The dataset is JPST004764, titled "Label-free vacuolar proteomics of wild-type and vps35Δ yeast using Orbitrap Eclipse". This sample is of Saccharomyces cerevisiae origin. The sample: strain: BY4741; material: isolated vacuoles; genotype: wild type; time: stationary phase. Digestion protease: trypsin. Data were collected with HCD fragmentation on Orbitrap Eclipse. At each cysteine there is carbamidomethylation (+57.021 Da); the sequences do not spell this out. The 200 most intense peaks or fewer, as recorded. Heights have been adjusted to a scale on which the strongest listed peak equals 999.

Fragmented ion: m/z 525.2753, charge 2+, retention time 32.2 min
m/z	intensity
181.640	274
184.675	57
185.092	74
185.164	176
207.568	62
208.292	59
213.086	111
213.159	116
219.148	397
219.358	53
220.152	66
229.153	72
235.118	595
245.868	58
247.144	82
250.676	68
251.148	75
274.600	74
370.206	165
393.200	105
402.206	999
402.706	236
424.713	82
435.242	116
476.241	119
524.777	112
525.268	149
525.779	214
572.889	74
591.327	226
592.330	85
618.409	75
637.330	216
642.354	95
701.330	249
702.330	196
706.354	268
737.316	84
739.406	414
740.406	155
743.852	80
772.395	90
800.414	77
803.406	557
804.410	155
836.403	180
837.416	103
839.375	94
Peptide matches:
  FVPDGVLM(ox)R [99%]
PTMs: oxidation on M8; Formula: C47H76N12O13S; Theoretical neutral mass: 1048.5376 Da; Mass error: -1.4 ppm; Intensity explained: 56%; Backbone bonds with an ion: 4 of 8; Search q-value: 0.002; Species: Saccharomyces cerevisiae; Precursor neutral mass: 1048.536 Da; Cleavage: one end was not made by the enzyme
Peak identities: 185.092 = internal PD-CO, 185.164 = internal VL-CO, 213.086 = internal PD, 213.159 = internal VL, 219.148 = a2, 220.152 = a2 iso1, 247.144 = b2, 370.206 = y7-CH4SO(2+), 393.200 = y7-H2O(2+), 402.206 = y7(2+), 402.706 = y7(2+) iso1, 435.242 = y3, 591.327 = y5, 592.330 = y5 iso1, 642.354 = y6-CH4SO, 706.354 = y6, 739.406 = y7-CH4SO, 740.406 = y7-CH4SO iso1, 803.406 = y7, 804.410 = y7 iso1